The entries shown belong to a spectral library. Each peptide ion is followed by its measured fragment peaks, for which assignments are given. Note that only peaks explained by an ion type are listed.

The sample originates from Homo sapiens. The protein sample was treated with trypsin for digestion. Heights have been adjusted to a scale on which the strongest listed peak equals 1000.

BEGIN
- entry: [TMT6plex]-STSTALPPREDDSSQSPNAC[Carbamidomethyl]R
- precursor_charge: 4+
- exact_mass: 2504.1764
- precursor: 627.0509
# peak_mz,rel_int,Ion
175.119,82,y1
230.170,171,intact tag
283.140,47,internal PNA
309.145,45,y5²⁺
317.202,54,b1
318.122,34,y2-NH3
520.230,41,y4
578.334,39,a4
588.319,61,b4-H2O
606.329,107,b4
617.282,170,y5
659.357,36,b5-H2O
677.366,161,b5
692.867,77,b11²⁺
704.315,101,y6
750.380,180,b12²⁺
790.451,109,b6
835.733,1000,precursor³⁺
858.372,63,y15²⁺
901.447,42,b15²⁺
944.958,48,b16²⁺
1006.436,90,y9
1121.460,39,y10
END
Conf.: 0.99

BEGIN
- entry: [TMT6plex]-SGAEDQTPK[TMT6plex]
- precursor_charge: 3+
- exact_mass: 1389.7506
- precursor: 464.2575
# peak_mz,rel_int,Ion
230.170,247,intact tag
237.168,43,y2²⁺
289.207,30,a1
317.202,48,b1
374.223,65,b2
376.275,81,y1
417.266,52,a3
445.260,95,b3
473.328,275,y2
546.309,24,a4
574.303,80,b4
574.376,22,y3
685.407,16,y4-NH3
689.330,168,b5
695.882,1000,precursor²⁺
702.434,51,y4
817.388,56,b6
918.436,53,b7
END
Conf.: 0.99